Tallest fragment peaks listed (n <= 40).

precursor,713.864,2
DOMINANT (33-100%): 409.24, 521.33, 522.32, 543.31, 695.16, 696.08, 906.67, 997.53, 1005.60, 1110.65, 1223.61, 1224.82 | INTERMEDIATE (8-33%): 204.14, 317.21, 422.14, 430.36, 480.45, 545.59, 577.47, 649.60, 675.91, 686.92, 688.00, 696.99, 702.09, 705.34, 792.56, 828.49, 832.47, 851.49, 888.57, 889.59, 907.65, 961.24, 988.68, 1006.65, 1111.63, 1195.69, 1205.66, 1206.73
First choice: [Formyl]-TYEVNSQFLIGK
Match confidence: 85%
Runners-up: none in contention
Share of listed intensity explained: 54%; Bonds covered: 8 of 11; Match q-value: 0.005; Residues the ladder does not order: Y2-E3, S6-Q7, G11-K12
Labelled peaks:
y_2+ 204.14
y_3+ 317.21
b_3+ 422.14
y_4+ 430.36
b_4+ 521.33
y_5+ 577.47
y_11++ 649.60
y_7+ 792.56
b_7-H2O+ 832.47
y_8-H2O+ 888.57
y_8-H2O+ isotope 889.59
y_8+ 906.67
y_8+ isotope 907.65
y_9-NH3+ 988.68
b_8+ 997.53
y_9+ 1005.60
y_9+ isotope 1006.65
b_9+ 1110.65
b_9+ isotope 1111.63
b_10-H2O+ 1205.66
b_10-NH3+ 1206.73
b_10+ 1223.61

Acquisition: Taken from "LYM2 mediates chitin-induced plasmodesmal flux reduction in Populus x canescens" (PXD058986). Material from Populus tremula x Populus alba was analysed. Conditions of this sample: strain: INRA 717-1B4; material: leaf; extract: chitin bead affinity pull-down, SDS-PAGE gel slice in-gel tryptic digest. Enzyme used for proteolysis: trypsin. MS/MS acquired on LTQ Orbitrap Velos. Low-resolution MS/MS; allow 0.5 m/z on fragment masses.